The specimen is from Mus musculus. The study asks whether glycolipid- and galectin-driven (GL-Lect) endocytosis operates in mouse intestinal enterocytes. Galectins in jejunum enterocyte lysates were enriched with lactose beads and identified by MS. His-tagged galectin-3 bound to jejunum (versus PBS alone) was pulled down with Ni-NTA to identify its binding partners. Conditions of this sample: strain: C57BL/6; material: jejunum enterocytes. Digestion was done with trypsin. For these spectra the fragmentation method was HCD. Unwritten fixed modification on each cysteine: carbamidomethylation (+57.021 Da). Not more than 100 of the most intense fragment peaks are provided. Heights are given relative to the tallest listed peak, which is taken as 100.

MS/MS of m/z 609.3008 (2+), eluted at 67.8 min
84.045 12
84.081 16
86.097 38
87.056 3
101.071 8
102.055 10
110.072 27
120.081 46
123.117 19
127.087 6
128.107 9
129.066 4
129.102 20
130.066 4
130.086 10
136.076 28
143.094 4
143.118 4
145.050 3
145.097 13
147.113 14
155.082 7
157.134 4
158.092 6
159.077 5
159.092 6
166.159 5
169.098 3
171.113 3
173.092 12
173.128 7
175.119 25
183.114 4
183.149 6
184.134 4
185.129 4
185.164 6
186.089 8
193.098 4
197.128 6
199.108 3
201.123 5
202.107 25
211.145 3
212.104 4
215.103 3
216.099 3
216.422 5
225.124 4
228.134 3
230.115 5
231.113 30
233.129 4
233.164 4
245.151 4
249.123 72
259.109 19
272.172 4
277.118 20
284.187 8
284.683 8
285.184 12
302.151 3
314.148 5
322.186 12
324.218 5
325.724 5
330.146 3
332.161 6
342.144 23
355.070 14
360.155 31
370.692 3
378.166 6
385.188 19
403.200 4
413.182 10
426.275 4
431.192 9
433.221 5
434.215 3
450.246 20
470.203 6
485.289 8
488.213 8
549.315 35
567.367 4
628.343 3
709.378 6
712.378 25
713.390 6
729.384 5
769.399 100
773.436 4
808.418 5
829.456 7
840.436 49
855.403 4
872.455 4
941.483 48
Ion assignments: y(1) = 175.119; y(2) = 322.186; y(3) = 450.246; y(4) = 549.315; y(5) = 712.378; y(6) = 769.399; y(7) = 840.436; y(8) = 941.483; b(2) = 277.118; b(3) = 378.166; y(1)-NH3 = 158.092; y(3)-NH3 = 433.221; b(2)-H2O = 259.109; b(3)-H2O = 360.155; b(4)-H2O = 431.192; b(5)-H2O = 488.213; a(1) = 102.055; a(2) = 249.123; AG internal = 129.066; TA-CO internal = 145.097; TA-H2O internal = 155.082; TA internal = 173.092; TAG-H2O internal = 212.104; VQ internal = 228.134; TAG internal = 230.115; Imm-E-H2O = 84.045; Imm-Q = 101.071; Imm-F = 120.081; Imm-Y = 136.076
Rank 1: EFTAGYVQFR
Posterior probability: 99%
Not ruled out: nothing close
Modifications: none
Chemical formula: C57H80N14O16
Calculated mass: 1216.5877 Da
Matched intensity: 54%
Cleavages seen: 8 of 9
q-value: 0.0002
Precursor neutral mass: 1216.587 Da